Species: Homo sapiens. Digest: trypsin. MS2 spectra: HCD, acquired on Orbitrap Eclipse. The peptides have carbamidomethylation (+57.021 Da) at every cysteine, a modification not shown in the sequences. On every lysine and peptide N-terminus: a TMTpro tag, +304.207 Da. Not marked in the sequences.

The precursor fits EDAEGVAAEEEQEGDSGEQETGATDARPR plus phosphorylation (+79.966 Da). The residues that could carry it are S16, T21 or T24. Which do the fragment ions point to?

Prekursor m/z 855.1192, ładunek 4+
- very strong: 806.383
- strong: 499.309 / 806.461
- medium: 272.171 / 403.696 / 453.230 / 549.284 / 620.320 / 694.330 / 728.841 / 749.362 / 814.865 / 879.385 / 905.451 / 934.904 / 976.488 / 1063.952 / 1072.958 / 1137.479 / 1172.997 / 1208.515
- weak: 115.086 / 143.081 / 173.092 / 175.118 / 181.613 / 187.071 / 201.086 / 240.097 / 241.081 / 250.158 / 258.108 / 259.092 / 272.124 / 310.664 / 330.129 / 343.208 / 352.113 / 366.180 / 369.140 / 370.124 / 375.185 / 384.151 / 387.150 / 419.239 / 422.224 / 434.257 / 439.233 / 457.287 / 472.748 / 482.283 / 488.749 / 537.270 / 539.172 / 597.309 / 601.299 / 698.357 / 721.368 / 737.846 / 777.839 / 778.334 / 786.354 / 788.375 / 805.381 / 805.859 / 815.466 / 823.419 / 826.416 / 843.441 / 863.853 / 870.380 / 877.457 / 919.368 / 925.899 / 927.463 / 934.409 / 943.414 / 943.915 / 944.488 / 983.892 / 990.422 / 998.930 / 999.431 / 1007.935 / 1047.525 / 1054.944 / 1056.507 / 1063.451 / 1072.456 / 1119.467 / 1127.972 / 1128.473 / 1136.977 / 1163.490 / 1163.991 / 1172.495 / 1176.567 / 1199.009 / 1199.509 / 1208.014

S16 bears the modification, and the peptide is EDAEGVAAEEEQEGDS[Phospho]GEQETGATDARPR. The observation of y9++ at 472.748, y11++ at 601.299 and y13++ at 694.330 is consistent with S16 and inconsistent with T21. The fragment evidence, y9++ at 472.748, y11++ at 601.299 and y13++ at 694.330, agrees with S16 but not with T24.

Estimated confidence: confident, 99%
Explained peaks: internal-AA-CO at 115.086 | internal-AA at 143.081 | internal-AT at 173.092 | y1 at 175.118 | internal-DA at 187.071 | internal-AE at 201.086 | internal-EQ-H2O at 240.097 | internal-EE-H2O at 241.081 | y4++ at 250.158 | internal-EQ at 258.108 | internal-EE at 259.092 | internal-AAE at 272.124 | y2 at 272.171 | internal-AEE at 330.129 | internal-EEQ-H2O at 369.140 | internal-EEQ at 387.150 | y8++ at 422.224 | b1 at 434.257 | y9++ at 472.748 | y4-NH3 at 482.283 | y4 at 499.309 | y10++ at 537.270 | b2 at 549.284 | y5-NH3 at 597.309 | y11++ at 601.299 | b3 at 620.320 | y13++ at 694.330 | y6-NH3 at 698.357 | a4 at 721.368 | y14-H3PO4++ at 728.841 | b4 at 749.362 | y15-H3PO4++ at 786.354 | b5-H2O at 788.375 | b5 at 806.383 | y16-H3PO4++ at 814.865 | y8-NH3 at 826.416 | y8 at 843.441 | y16++ at 863.853 | a6 at 877.457 | y17-H3PO4++ at 879.385 | b6 at 905.451 | y17-H2O++ at 919.368 | y9-NH3 at 927.463 | y18-H3PO4++ at 943.414 | y18-H3PO4++ 13C at 943.915 | y9 at 944.488 | b7 at 976.488 | y18-NH3++ at 983.892 | y19-H3PO4++ at 1007.935 | b8 at 1047.525 | y10-NH3 at 1056.507 | y20-H3PO4++ at 1072.456 | y20-H3PO4++ 13C at 1072.958 | y21-H3PO4++ at 1136.977 | y21-H3PO4++ 13C at 1137.479 | y22-H3PO4++ at 1172.495 | y22-H3PO4++ 13C at 1172.997 | b9 at 1176.567 | y23-H3PO4++ at 1208.014 | y23-H3PO4++ 13C at 1208.515